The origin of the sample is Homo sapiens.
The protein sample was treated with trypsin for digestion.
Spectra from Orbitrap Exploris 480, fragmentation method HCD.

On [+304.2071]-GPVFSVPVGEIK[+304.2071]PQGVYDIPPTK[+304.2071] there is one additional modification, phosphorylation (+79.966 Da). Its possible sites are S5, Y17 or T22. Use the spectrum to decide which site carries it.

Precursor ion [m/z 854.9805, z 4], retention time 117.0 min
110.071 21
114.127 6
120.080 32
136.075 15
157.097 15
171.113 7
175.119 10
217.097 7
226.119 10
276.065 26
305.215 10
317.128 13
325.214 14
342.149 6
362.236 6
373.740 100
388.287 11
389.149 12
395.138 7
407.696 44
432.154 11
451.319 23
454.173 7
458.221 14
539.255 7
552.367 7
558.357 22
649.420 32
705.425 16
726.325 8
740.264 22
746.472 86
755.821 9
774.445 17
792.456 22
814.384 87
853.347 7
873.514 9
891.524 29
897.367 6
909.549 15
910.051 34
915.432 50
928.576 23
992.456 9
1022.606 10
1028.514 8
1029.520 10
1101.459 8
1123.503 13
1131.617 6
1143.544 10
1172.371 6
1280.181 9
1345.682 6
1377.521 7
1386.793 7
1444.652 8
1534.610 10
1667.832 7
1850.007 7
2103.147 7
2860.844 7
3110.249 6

Supporting ion data: y4^2 at 373.740, y3 at 649.420 and y4 at 746.472. Fit: Y17, not T22. The observation of b5 at 792.456, b6 at 891.524 and b12^2 at 910.051 is consistent with Y17 and inconsistent with S5. Y17 is the site: [+304.2071]-GPVFSVPVGEIK[+304.2071]PQGVY[+79.9663]DIPPTK[+304.2071].

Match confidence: secure, 99%
Fragment ions:
* 120.080 = Imm-F
* 136.075 = Imm-Y
* 157.097 = int VG
* 226.119 = int PQ
* 305.215 = intact tag
* 325.214 = y3^2
* 362.236 = b1
* 373.740 = y4^2
* 451.319 = y1
* 552.367 = y2
* 558.357 = b3
* 649.420 = y3
* 705.425 = b4
* 740.264 = int PQGVY[+79.9663]D
* 746.472 = y4
* 774.445 = b5-H2O
* 792.456 = b5
* 873.514 = b6-H2O
* 891.524 = b6
* 910.051 = b12^2
* 928.576 = int PVGEIK[+304.2071]
* 1022.606 = b14^2
* 1386.793 = b11